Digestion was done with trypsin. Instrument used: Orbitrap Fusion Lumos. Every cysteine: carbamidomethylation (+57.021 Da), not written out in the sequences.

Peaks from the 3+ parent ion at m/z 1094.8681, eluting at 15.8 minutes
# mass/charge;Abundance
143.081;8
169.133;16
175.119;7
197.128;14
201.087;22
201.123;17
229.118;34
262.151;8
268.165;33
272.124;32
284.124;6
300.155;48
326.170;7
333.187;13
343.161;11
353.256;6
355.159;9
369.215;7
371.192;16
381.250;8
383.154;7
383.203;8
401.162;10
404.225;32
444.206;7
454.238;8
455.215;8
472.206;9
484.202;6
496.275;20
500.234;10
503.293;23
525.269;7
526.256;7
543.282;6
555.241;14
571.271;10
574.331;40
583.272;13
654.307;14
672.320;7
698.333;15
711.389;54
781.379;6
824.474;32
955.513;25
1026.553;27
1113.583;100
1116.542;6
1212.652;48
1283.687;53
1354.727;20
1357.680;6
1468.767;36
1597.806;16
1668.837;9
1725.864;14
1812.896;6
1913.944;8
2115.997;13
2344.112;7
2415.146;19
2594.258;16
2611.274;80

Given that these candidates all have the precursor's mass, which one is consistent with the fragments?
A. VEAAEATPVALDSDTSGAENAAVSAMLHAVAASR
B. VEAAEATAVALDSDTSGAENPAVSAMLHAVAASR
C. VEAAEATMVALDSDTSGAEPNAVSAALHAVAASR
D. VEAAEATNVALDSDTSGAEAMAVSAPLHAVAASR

Answer: A
b and y ions matched: 30 for A, 20 for B, 15 for C and 15 for D.

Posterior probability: 99%
Annotation:
ion	m/z
y11	1113.583
y27	2611.274
y7	711.389
y13	1283.687
b3	300.155
y12	1212.652
y6	574.331
y15	1468.767
b2	229.118
internal PVA	268.165
y8	824.474
internal EAA	272.124
y4	404.225
y10	1026.553
y9	955.513
y5	503.293
internal EA	201.087
internal PVALD	496.275
y14	1354.727
y25	2415.146
a2	201.123
b4	371.192
y27-NH3	2594.258
y16	1597.806
internal PV-CO	169.133
internal PV	197.128
y18	1725.864
b7-H2O	654.307
y22	2115.997
y3	333.187
internal AAEA	343.161
b6	571.271
b5	500.234
y17	1668.837
y20	1913.944
internal PVAL	381.250
y2	262.151
internal AA	143.081
y1	175.119
b7	672.320
y24	2344.112
internal ATPV	369.215
y19	1812.896